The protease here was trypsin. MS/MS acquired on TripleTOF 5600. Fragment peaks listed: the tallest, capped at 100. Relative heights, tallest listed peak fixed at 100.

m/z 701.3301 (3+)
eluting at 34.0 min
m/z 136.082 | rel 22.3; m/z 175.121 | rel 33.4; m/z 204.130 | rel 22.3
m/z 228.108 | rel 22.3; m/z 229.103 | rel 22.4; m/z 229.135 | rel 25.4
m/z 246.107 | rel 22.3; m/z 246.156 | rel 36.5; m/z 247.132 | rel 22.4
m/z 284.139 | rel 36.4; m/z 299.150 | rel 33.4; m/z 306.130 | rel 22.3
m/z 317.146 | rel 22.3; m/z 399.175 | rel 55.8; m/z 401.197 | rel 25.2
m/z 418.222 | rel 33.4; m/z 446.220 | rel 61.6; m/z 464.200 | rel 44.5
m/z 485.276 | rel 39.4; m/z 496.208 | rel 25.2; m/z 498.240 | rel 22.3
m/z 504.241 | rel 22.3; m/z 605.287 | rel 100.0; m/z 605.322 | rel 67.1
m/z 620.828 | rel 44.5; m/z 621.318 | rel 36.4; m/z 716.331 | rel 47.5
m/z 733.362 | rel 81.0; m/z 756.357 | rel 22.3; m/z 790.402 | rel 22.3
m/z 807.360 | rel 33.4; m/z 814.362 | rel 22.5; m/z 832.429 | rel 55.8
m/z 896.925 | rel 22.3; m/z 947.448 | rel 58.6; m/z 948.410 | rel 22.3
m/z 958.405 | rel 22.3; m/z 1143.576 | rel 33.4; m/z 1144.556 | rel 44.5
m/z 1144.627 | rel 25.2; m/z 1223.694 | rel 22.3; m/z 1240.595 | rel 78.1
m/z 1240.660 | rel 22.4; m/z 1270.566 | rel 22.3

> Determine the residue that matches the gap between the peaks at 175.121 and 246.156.
The residue mass of alanine (A) is 71.037, which matches the gap of 71.035.

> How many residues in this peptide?
Residue count: 20.

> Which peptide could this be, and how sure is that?
SGTAFPADDPPVDVQTEEAR [99%]

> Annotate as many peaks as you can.
* 175.121 = y1
* 229.135 = y2-NH3
* 246.107 = b3
* 246.156 = y2
* 317.146 = b4
* 446.220 = b5-H2O
* 464.200 = b5
* 496.208 = internal PADDP
* 504.241 = y4
* 605.287 = y5
* 620.828 = y11^2+
* 716.331 = y6-NH3
* 733.362 = y6
* 832.429 = y7
* 947.448 = y8
* 1143.576 = y10
* 1240.595 = y11
* 1270.566 = b13

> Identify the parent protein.
Uncharacterized protein sll0103 (sll0103_8, A0A8J8XUX6, Zea mays), residues 332 to 351; the same sequence is also encoded elsewhere (other genes: 6).

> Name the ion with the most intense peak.
Identity of m/z 605.287: y5 - the last 5 residues (TEEAR), charge 1+.

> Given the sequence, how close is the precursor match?
Calculated m/z: 701.3273; error: +4.0 ppm.